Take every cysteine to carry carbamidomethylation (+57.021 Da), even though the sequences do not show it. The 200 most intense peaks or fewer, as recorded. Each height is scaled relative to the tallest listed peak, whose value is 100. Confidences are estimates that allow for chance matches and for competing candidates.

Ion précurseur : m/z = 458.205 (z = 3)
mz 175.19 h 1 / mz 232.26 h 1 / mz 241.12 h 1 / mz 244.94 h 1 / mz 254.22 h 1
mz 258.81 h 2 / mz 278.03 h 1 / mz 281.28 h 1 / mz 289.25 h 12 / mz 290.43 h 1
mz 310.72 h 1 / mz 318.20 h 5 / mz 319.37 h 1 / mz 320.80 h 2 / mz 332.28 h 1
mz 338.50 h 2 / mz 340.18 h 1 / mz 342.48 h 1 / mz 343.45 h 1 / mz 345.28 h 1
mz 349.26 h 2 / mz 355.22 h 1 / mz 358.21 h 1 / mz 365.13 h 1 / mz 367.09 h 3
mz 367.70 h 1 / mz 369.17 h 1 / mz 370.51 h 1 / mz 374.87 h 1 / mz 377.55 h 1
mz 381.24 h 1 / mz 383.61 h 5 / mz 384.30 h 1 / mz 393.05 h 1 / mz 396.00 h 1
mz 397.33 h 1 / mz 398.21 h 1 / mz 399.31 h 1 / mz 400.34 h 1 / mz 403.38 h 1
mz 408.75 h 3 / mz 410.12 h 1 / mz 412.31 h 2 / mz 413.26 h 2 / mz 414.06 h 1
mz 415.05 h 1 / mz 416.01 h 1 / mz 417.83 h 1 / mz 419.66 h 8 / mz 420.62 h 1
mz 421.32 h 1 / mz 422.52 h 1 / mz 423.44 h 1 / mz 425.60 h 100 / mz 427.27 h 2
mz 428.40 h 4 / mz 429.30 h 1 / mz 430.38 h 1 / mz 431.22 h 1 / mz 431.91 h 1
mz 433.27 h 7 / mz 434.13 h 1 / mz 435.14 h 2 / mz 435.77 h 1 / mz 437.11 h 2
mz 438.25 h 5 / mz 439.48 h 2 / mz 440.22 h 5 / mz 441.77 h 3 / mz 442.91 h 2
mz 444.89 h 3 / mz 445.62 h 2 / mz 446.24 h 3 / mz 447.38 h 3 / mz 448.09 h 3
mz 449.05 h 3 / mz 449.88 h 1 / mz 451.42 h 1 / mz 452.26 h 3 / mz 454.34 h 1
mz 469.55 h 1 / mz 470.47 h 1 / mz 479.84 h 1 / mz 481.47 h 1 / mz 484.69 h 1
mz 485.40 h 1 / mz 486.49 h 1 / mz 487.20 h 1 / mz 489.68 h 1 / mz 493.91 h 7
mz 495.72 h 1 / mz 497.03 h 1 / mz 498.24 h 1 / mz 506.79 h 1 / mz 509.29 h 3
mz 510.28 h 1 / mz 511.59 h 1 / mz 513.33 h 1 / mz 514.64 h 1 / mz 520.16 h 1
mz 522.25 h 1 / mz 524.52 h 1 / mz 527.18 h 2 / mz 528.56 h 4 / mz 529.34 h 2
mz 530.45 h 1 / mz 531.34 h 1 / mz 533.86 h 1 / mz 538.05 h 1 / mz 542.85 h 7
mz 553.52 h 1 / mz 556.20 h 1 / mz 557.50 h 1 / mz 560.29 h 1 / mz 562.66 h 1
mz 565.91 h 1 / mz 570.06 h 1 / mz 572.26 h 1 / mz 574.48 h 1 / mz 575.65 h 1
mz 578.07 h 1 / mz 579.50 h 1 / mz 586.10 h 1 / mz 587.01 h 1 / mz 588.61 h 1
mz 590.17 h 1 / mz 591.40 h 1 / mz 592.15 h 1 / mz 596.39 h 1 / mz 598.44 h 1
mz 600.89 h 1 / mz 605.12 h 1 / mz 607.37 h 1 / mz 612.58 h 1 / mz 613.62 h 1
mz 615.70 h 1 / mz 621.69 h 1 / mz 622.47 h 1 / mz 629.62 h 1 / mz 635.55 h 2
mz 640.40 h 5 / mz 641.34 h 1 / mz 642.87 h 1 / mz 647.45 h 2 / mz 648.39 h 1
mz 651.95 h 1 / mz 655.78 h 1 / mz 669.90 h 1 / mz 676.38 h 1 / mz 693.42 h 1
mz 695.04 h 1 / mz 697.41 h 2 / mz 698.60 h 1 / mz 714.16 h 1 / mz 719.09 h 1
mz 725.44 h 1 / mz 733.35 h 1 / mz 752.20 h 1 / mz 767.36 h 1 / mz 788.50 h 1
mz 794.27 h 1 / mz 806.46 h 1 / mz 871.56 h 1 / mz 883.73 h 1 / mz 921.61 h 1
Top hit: RPESGLGS(ph)GYGGR 99%
Mods: phosphorylation on S8; Formula: C53H86N19O22P; Calculated monoisotopic mass: 1371.5932 Da; Matched intensity: 48%; Bond coverage: 3 of 12; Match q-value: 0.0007; Order not shown by the fragments: R1-L6, S8-Y10, G11-R13
What each peak is:
289.25,y3
367.09,y7 2+
640.40,b6
349.26,b7 2+
542.85,b10 2+
318.20,y7-H3PO4 2+
383.61,b8-H3PO4 2+
493.91,b10-H3PO4 2+
425.60,precursor-H3PO4 3+
641.34,b6 iso1

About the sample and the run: The sample analysed here came from Arabidopsis thaliana. The study asks how blue light activates the plasma membrane H+-ATPase in Arabidopsis guard cells. Guard cell protoplasts pre-illuminated with red light were given a blue light pulse and sampled before and at timepoints after the pulse for phosphoproteome analysis. Site-directed mutants of AHA1 phosphosites were used to test function. Experimental condition: material: guard cell protoplasts; extract: phosphopeptides (HAMMOC enrichment). enzyme=trypsin. The data come from LTQ Orbitrap. Fragments were measured at unit resolution, so match them within 0.5 m/z.